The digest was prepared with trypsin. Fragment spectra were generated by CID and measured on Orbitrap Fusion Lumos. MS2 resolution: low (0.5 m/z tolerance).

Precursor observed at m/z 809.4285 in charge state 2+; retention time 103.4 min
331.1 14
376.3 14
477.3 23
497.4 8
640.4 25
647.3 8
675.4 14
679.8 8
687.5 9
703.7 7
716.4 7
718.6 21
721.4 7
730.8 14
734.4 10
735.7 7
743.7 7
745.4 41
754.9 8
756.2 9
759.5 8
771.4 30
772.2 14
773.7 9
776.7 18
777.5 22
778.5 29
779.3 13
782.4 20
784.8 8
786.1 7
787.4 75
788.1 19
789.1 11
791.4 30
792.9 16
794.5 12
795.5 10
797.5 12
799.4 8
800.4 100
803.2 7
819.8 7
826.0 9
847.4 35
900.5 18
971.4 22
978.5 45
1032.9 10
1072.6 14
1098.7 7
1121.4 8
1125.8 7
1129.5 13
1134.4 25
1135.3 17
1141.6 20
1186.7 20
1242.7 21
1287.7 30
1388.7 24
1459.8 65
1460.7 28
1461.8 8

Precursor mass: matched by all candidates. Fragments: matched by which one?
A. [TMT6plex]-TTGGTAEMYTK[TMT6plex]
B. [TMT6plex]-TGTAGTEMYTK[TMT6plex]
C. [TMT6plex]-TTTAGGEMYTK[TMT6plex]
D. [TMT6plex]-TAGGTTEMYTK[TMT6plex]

A
Totals of matched b and y ions: 17 for A, 13 for B, 13 for C and 12 for D.

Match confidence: 0.99
Identified fragments: b1 331.1; y1 376.3; y2 477.3; y3 640.4; b5 647.3; b6 718.6; y4 771.4; y4 13C 772.2; prec-H2O++ 800.4; b7 847.4; y5 900.5; y6 971.4; b8 978.5; y7 1072.6; y8 1129.5; b9 1141.6; y9 1186.7; b10 1242.7; y10 1287.7